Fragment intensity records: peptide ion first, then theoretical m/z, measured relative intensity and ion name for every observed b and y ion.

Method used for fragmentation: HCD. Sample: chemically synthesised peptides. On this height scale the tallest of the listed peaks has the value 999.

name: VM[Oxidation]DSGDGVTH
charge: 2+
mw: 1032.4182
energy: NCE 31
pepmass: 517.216
peakList:
- [156.077, 380, "y1"]
- [247.111, 250, "b2"]
- [257.124, 430, "y2"]
- [336.651, 10, "y7++"]
- [356.193, 20, "y3"]
- [362.138, 120, "b3"]
- [413.214, 190, "y4"]
- [449.170, 30, "b4"]
- [467.682, 340, "y9++"]
- [528.241, 50, "y5"]
- [585.263, 220, "y6"]
- [621.218, 20, "b6"]
- [672.295, 300, "y7"]
- [678.240, 30, "b7"]
- [777.308, 20, "b8"]
- [787.322, 999, "y8"]
- [934.357, 180, "y9"]

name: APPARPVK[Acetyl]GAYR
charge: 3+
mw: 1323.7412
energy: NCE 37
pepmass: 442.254
peakList:
- [169.097, 100, "b2"]
- [175.119, 110, "y1"]
- [338.182, 10, "y2"]
- [409.219, 20, "y3"]
- [416.737, 20, "y7++"]
- [466.241, 40, "y4"]
- [494.788, 20, "y8++"]
- [530.307, 80, "y9++"]
- [578.833, 999, "y10++"]
- [627.359, 30, "y11++"]
- [636.346, 30, "y5"]
- [735.415, 10, "y6"]
- [832.468, 190, "y7"]

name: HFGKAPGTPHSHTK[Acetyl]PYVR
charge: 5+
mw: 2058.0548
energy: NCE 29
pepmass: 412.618
peakList:
- [175.119, 200, "y1"]
- [235.629, 30, "b4++"]
- [267.655, 210, "y4++"]
- [271.148, 220, "b5++"]
- [274.187, 240, "y2"]
- [285.135, 360, "b2"]
- [342.156, 30, "b3"]
- [398.709, 30, "b8++"]
- [418.876, 70, "b12+++"]
- [437.251, 230, "y3"]
- [447.235, 30, "b9++"]
- [452.558, 130, "b13+++"]
- [470.251, 90, "b4"]
- [506.932, 80, "y13+++"]
- [515.277, 60, "y8++"]
- [515.765, 20, "b10++"]
- [534.303, 999, "y4"]
- [541.288, 30, "b5"]
- [559.281, 70, "b11++"]
- [632.333, 130, "y10++"]
- [711.368, 70, "y12++"]
- [796.410, 40, "b8"]
- [805.457, 80, "y6"]
- [1029.548, 60, "y8"]
- [1030.522, 30, "b10"]

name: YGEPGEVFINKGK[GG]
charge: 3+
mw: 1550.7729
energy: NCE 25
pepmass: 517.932
peakList:
- [221.092, 200, "b2"]
- [261.156, 70, "y1"]
- [280.661, 30, "y4++"]
- [337.203, 120, "y5++"]
- [350.135, 190, "b3"]
- [410.737, 280, "y6++"]
- [446.272, 160, "y3"]
- [447.187, 40, "b4"]
- [460.272, 70, "y7++"]
- [504.209, 50, "b5"]
- [553.304, 20, "y9++"]
- [560.315, 999, "y4"]
- [601.830, 909, "y10++"]
- [633.251, 619, "b6"]
- [666.351, 60, "y11++"]
- [673.399, 809, "y5"]
- [694.862, 120, "y12++"]
- [732.320, 699, "b7"]
- [820.468, 659, "y6"]
- [879.388, 400, "b8"]
- [919.536, 90, "y7"]
- [992.472, 20, "b9"]

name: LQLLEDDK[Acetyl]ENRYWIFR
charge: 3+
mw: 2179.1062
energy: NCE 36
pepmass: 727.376
peakList:
- [175.119, 260, "y1"]
- [242.150, 599, "b2"]
- [322.187, 80, "y2"]
- [355.234, 100, "b3"]
- [435.271, 80, "y3"]
- [527.783, 120, "y7++"]
- [592.304, 20, "y8++"]
- [621.351, 30, "y4"]
- [677.357, 500, "y9++"]
- [734.870, 519, "y10++"]
- [784.414, 110, "y5"]
- [792.384, 250, "y11++"]
- [856.905, 400, "y12++"]
- [913.447, 629, "y13++"]
- [969.989, 999, "y14++"]
- [1054.558, 20, "y7"]

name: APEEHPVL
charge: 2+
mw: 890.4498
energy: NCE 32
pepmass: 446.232
peakList:
- [132.102, 220, "y1"]
- [169.097, 270, "b2"]
- [231.170, 190, "y2"]
- [282.624, 20, "b5++"]
- [298.140, 50, "b3"]
- [328.223, 799, "y3"]
- [380.685, 30, "b7++"]
- [410.714, 999, "y7++"]
- [427.182, 40, "b4"]
- [465.282, 140, "y4"]
- [564.241, 500, "b5"]
- [594.325, 150, "y5"]
- [723.367, 529, "y6"]
- [760.362, 30, "b7"]
- [820.420, 320, "y7"]

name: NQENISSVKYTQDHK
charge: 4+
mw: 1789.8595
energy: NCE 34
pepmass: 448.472
peakList:
- [142.589, 70, "y2++"]
- [147.113, 220, "y1"]
- [243.109, 579, "b2"]
- [284.172, 799, "y2"]
- [369.193, 100, "y9+++"]
- [372.151, 390, "b3"]
- [396.188, 80, "y6++"]
- [398.203, 210, "y10+++"]
- [399.199, 150, "y3"]
- [460.235, 380, "y7++"]
- [486.194, 519, "b4"]
- [509.769, 220, "y8++"]
- [527.257, 150, "y4"]
- [553.285, 500, "y9++"]
- [596.801, 919, "y10++"]
- [599.278, 220, "b5"]
- [628.305, 500, "y5"]
- [653.344, 100, "y11++"]
- [791.368, 999, "y6"]
- [919.463, 370, "y7"]
- [1018.532, 30, "y8"]

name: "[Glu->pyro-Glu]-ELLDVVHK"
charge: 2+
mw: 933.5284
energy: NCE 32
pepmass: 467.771
peakList:
- [147.113, 190, "y1"]
- [225.123, 80, "b2"]
- [241.658, 20, "y4++"]
- [284.172, 629, "y2"]
- [299.171, 70, "y5++"]
- [338.207, 180, "b3"]
- [355.713, 360, "y6++"]
- [383.240, 350, "y3"]
- [412.255, 30, "y7++"]
- [453.234, 340, "b4"]
- [482.309, 460, "y4"]
- [552.303, 90, "b5"]
- [597.336, 999, "y5"]
- [710.420, 270, "y6"]
- [788.430, 30, "b7"]

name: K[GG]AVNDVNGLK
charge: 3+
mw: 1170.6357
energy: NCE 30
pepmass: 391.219
peakList:
- [147.113, 370, "y1"]
- [260.197, 130, "y2"]
- [314.182, 789, "b2"]
- [317.218, 360, "y3"]
- [321.664, 40, "b5++"]
- [413.251, 549, "b3"]
- [431.261, 999, "y4"]
- [456.730, 40, "b8++"]
- [465.256, 120, "y9++"]
- [527.294, 90, "b4"]
- [530.330, 320, "y5"]
- [642.321, 729, "b5"]
- [645.357, 380, "y6"]
- [759.400, 529, "y7"]

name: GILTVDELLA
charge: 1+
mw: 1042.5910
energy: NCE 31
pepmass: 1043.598
peakList:
- [171.113, 180, "b2"]
- [284.197, 868, "b3"]
- [385.245, 999, "b4"]
- [484.313, 180, "b5"]
- [599.340, 426, "b6"]
- [728.383, 770, "b7"]
- [841.467, 540, "b8"]

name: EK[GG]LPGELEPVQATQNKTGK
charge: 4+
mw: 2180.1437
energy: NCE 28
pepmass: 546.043
peakList:
- [147.113, 10, "y1"]
- [204.134, 20, "y2"]
- [305.182, 30, "y3"]
- [372.188, 30, "b2"]
- [384.698, 20, "b6++"]
- [391.219, 210, "y11+++"]
- [424.235, 20, "y8++"]
- [441.240, 20, "b7++"]
- [485.272, 70, "b3"]
- [488.265, 110, "y9++"]
- [505.761, 10, "b8++"]
- [537.799, 60, "y10++"]
- [547.320, 20, "y5"]
- [566.300, 30, "y16+++"]
- [586.325, 999, "y11++"]
- [639.346, 30, "b5"]
- [650.846, 120, "y12++"]
- [675.378, 20, "y6"]
- [707.388, 70, "y13++"]
- [768.389, 240, "b6"]
- [771.910, 10, "y14++"]
- [776.426, 50, "y7"]
- [800.420, 30, "y15++"]
- [847.463, 70, "y8"]
- [848.947, 10, "y16++"]
- [881.473, 100, "b7"]
- [975.522, 70, "y9"]
- [1010.515, 30, "b8"]
- [1074.590, 10, "y10"]
- [1171.643, 10, "y11"]

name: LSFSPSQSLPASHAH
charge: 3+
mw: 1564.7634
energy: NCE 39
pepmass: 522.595
peakList:
- [156.077, 490, "y1"]
- [201.123, 270, "b2"]
- [227.114, 290, "y2"]
- [310.151, 280, "y6++"]
- [348.192, 30, "b3"]
- [364.173, 210, "y3"]
- [410.209, 10, "y8++"]
- [435.224, 90, "b4"]
- [451.205, 250, "y4"]
- [522.242, 170, "y5"]
- [566.281, 40, "y11++"]
- [619.295, 999, "y6"]
- [732.379, 70, "y7"]
- [747.367, 20, "b7"]
- [819.411, 100, "y8"]
- [834.399, 10, "b8"]
- [947.469, 10, "y9"]
- [1034.501, 50, "y10"]
- [1131.554, 30, "y11"]